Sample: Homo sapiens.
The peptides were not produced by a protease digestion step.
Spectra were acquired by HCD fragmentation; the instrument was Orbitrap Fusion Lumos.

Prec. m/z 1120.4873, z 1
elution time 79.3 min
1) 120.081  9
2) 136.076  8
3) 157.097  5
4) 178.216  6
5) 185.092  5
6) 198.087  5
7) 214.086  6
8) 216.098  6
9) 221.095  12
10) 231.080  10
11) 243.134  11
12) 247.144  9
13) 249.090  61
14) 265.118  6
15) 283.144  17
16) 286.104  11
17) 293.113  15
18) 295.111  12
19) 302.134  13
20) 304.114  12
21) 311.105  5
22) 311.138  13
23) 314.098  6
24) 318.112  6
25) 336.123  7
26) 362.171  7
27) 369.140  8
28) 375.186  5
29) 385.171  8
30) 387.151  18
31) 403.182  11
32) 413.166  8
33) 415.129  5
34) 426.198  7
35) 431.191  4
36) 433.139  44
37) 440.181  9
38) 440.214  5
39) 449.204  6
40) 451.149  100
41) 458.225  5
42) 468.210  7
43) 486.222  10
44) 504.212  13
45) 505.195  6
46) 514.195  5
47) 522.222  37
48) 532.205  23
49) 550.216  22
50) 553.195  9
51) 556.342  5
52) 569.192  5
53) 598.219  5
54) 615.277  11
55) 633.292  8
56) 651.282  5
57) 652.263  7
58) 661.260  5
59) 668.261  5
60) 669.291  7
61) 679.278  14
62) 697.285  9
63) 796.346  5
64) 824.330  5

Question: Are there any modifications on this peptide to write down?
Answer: Yes, the following: oxidation on M1.

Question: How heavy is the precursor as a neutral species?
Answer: From (m/z − 1.00728) × 1 we get 1119.480 Da.

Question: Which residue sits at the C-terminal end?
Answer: The residue is leucine or isoleucine (L/I).

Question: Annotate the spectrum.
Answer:
b2 +M[+15.9949]T	249.090
b3 +S	336.123
b4 +D	451.149
b5 +V	550.216
b6 +F	697.285
y2-18	243.134
b2-64	185.092
b4-64	387.151
b4-18	433.139
b5-64	486.222
b5-18	532.205
b6-64	633.292
b6-18	679.278
b7-64	796.346
a2	221.095
a5	522.222
a6	669.291
VF internal	247.144
YE-28 internal	265.118
FY-28 internal	283.144
TSD-18 internal	286.104
YE internal	293.113
SDV internal	302.134
TSD internal	304.114
FY internal	311.138
DVF internal	362.171
TSDV internal	403.182
FYE internal	440.181
SDVF internal	449.204
F immonium	120.081
Y immonium	136.076

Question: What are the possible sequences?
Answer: M[+15.9949]TSDVFYEL
Match confidence: almost certain, 99%
Other contenders: none in contention

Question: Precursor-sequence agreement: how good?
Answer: The deviation from the calculated m/z of 1120.4867 is +0.5 ppm.

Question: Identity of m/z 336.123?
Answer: m/z 336.123: b3, the first 3 residues (MTS), charge 1+.

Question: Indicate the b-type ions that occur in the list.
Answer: b2, b3, b4, b5 and b6.

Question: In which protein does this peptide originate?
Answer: BTB/POZ domain-containing protein 7 (BTBD7, Q9P203), residues 434 to 442.